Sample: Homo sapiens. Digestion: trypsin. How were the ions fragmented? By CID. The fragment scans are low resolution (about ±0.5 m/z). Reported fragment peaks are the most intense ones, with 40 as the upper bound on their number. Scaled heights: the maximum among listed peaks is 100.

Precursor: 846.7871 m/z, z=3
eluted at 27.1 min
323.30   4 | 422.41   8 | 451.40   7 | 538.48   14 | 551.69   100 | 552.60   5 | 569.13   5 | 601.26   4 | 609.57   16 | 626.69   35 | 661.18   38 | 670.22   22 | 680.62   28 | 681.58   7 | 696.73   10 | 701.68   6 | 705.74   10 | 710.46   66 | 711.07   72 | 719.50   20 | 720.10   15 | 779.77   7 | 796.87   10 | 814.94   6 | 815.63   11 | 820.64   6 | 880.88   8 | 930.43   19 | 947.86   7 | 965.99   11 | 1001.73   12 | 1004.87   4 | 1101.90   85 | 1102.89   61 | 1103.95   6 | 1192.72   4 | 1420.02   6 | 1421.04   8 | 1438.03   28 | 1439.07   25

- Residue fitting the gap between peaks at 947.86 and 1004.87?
  Delta = 57.01; match: glycine (G) (residue mass 57.02).

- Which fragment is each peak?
  451.40 (y1), 538.48 (y2), 551.69 (y9++), 569.13 (b8++), 601.26 (y10++), 609.57 (y3), 626.69 (b9++ or b3), 661.18 (b10-H2O++), 670.22 (b10++), 680.62 (y4), 681.58 (y4 M+1), 710.46 (b11-H2O++), 719.50 (b11++), 779.77 (y5), 796.87 (b13++), 820.64 (b5), 880.88 (b15++), 930.43 (b16++), 947.86 (y7), 1004.87 (y8), 1101.90 (y9), 1102.89 (y9 M+1), 1438.03 (b11), 1439.07 (b11 M+1)

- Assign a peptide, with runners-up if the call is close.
  (+304.21)-ASYGHSQTDSVPGPAVAASK(+304.21) (0.99)

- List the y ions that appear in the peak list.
  y1, y2, y3, y4, y5, y7, y8, y9 and y10.

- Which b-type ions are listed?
  b5, b8, b10, b11, b13, b15 and b16.